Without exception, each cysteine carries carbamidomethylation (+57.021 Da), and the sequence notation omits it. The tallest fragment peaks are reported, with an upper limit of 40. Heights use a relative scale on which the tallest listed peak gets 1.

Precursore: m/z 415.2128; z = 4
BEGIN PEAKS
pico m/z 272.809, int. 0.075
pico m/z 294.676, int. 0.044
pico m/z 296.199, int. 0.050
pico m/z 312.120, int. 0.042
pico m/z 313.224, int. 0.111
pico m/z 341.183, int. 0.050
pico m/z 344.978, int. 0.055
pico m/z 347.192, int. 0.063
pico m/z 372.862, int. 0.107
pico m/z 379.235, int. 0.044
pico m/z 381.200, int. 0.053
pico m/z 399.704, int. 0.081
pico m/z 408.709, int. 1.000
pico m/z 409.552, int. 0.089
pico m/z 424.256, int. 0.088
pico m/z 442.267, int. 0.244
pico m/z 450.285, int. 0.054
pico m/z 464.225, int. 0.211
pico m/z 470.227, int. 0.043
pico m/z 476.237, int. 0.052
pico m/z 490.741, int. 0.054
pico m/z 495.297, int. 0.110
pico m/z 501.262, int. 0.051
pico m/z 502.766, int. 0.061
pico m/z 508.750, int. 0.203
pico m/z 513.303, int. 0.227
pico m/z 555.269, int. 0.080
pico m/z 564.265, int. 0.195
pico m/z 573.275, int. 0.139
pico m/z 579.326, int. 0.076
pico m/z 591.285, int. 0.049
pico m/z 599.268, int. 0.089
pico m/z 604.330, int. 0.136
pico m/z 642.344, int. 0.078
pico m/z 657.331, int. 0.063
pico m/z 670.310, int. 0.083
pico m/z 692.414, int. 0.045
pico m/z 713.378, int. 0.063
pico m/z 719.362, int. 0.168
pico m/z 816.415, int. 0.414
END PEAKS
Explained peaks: y3 (347.192); y4 (476.237); y5 (604.330); y6 (719.362); y7 (816.415); y7^2+ (408.709); y7^3+ (272.809); y9^2+ (508.750); y10^2+ (573.275); b3 (313.224); b4 (442.267); b5 (513.303); b6 (642.344); b7 (713.378); y7-H2O^2+ (399.704); y8-H2O^2+ (464.225); y10-H2O^2+ (564.265); b3-NH3 (296.199); b4-H2O (424.256); b5-H2O (495.297); internal PDK (341.183); internal EPDK (470.227); internal PDKEE (599.268); internal PDKEEA (670.310)
Peptide matches:
1) KLAEAEAEPDKEEAK | very strong
PTMs: none
Bonds covered: 10 of 14
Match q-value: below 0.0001
Neutral mass: 1656.822 Da
Residues whose order the peaks leave open: K1-A3, E13-K15

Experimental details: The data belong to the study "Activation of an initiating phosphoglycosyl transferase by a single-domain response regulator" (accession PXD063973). Sample species: Myxococcus xanthus DK 1622. Sample conditions: strain: DK1622 background; material: cells. Proteins were subjected to digestion with trypsin. Acquisition: HCD on Orbitrap Exploris 480.